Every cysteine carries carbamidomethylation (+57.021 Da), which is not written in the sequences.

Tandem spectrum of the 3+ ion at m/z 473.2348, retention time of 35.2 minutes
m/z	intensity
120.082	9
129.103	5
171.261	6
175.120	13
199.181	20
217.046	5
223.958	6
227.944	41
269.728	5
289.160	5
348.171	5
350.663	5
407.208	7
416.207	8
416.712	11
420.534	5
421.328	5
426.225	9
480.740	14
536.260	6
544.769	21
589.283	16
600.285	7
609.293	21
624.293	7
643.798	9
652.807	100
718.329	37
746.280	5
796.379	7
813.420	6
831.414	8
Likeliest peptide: ISEQFTAM[Dioxidation]FRR
Certainty: probable
Not ruled out: none close
Modifications: dioxidation on M8; Molecular formula: C61H96N18O19S; Error: +0.4 ppm; Explained intensity: 53%
Peaks accounted for:
ion	m/z
y_1	175.120
y_6	813.420
y_6²⁺	407.208
y_7²⁺	480.740
y_8²⁺	544.769
y_9²⁺	609.293
y_10²⁺	652.807
y_4-NH3	624.293
y_5-NH3²⁺	348.171
y_6-NH3	796.379
y_8-NH3²⁺	536.260
y_9-H2O²⁺	600.285
y_10-H2O²⁺	643.798
immonium F	120.082

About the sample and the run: The study's record names Mus musculus and Heterocephalus glaber. Recorded for this sample: extract: in-gel tryptic digest. For digestion, trypsin was used. MS instrument: Orbitrap Exploris 480 | fragmentation: HCD.